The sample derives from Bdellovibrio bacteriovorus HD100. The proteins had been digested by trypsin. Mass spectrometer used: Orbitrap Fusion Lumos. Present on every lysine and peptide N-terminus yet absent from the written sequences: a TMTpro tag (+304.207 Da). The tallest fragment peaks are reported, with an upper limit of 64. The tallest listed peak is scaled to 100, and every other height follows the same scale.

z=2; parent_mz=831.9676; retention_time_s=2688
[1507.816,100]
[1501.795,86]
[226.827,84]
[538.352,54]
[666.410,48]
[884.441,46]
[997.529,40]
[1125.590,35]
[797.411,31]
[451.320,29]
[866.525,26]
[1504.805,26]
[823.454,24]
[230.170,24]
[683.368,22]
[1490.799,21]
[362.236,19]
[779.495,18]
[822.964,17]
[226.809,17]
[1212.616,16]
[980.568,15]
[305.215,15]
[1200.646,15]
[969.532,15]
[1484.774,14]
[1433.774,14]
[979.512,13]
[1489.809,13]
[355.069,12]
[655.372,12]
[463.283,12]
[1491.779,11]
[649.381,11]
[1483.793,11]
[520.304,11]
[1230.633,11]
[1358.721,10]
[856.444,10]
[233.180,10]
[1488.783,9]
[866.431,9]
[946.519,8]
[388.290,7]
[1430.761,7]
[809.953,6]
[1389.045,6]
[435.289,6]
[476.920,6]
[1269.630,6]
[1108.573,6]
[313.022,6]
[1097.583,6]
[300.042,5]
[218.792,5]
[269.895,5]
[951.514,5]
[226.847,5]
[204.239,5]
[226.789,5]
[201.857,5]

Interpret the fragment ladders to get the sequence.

With a charge of 2+, the precursor at m/z 831.9676 amounts to 1661.921 Da as a neutral molecule.

Here is the y series, read from the C-terminus and starting from water plus a proton (19.018):
y1 451.320: +432.302 = K(+304.21)
y2 538.352: +87.032 = S
y3 666.410: +128.058 = Q
y4 779.495: +113.085 = L/I
y5 866.525: +87.030 = S
y6 980.568: +114.043 = N
y8 1200.646: +220.078 = a gap consistent with G + Y
Intact peptide (MH+) less the final y ion: 462.28 = a gap consistent with A + S, or G + T, after taking off the terminal +304.21

The b ions, taken from the N-terminus, build up from a proton (1.007):
b1 362.236: +361.229 = G with the terminal +304.21
b2 463.283: +101.047 = T
b3 520.304: +57.021 = G
b4 683.368: +163.064 = Y
b5 797.411: +114.043 = N
b6 884.441: +87.030 = S
b7 997.529: +113.088 = L/I
b8 1125.590: +128.061 = Q
b9 1212.616: +87.026 = S
Spacing between the final b ion and MH+ minus water: 432.30 = K(+304.21)

Calculated mass 1661.923 Da; matched peptide GTGYNSIQSK. The ladders do not distinguish L from I.

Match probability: 0.99
Marked peaks:
y2: 538.352
y3: 666.410
b6: 884.441
b7: 997.529
b8: 1125.590
b5: 797.411
y1: 451.320
y5: 866.525
precursor-17^2: 823.454
b4: 683.368
b1: 362.236
y4: 779.495
precursor-18^2: 822.964
b9: 1212.616
y6: 980.568
tag ion: 305.215
y8: 1200.646
a7: 969.532
b7-18: 979.512
a4: 655.372
b2: 463.283
y3-17: 649.381
b3: 520.304
a6: 856.444
b6-18: 866.431
a2: 435.289
a8: 1097.583